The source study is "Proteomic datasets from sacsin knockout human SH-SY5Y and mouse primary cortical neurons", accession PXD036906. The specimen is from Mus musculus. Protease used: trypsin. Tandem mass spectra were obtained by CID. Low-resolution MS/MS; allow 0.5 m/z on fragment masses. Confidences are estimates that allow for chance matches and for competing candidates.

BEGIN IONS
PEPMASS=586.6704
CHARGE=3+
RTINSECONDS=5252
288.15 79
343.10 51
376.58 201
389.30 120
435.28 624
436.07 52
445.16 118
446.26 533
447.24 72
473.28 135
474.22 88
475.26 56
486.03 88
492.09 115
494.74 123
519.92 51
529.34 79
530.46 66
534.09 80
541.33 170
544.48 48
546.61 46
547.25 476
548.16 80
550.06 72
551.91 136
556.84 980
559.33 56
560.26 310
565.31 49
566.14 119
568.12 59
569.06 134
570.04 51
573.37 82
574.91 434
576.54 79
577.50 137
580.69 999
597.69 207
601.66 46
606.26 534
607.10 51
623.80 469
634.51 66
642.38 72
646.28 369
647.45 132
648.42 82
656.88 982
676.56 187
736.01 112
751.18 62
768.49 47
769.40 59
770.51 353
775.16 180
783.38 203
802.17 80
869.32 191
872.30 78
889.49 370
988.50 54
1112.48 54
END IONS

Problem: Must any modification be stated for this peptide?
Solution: Yes. The peptide carries the following: a TMT 6/10/11-plex tag on the N-terminus.

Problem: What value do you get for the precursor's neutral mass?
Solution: M = (m/z − 1.00728) × 3 = 1756.989 Da.

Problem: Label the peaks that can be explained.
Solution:
- y2 +LR, 288.15
- y3 +T, 389.30
- y4 +G, 446.26
- y5 +T, 547.25
- y6 +V, 646.28
- y7 +E, 775.16
- y8 +N, 889.49
- y8²⁺, 445.16
- y9 +V, 988.50
- y9²⁺, 494.74
- b3 +[+229.1629]-TPI, 541.33
- b4 +T, 642.38
- b5 +Q, 770.51
- b6 +V, 869.32
- b7²⁺ +N, 492.09
- b8 +E, 1112.48
- b8²⁺, 556.84
- b9²⁺ +V, 606.26
- b10²⁺ +T, 656.88
- b12²⁺ +GT, 736.01
- y5-H2O, 529.34
- b11-H2O²⁺, 676.56
- b13-H2O²⁺, 783.38
- p-H2O³⁺, 580.69
- y4 13C, 447.24
- y5 13C, 548.16
- y6 13C, 647.45

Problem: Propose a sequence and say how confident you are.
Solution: [+229.1629]-TPITQVNEVTGTLR
ID confidence: near certain

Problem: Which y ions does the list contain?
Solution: y2, y3, y4, y5, y6, y7, y8 and y9.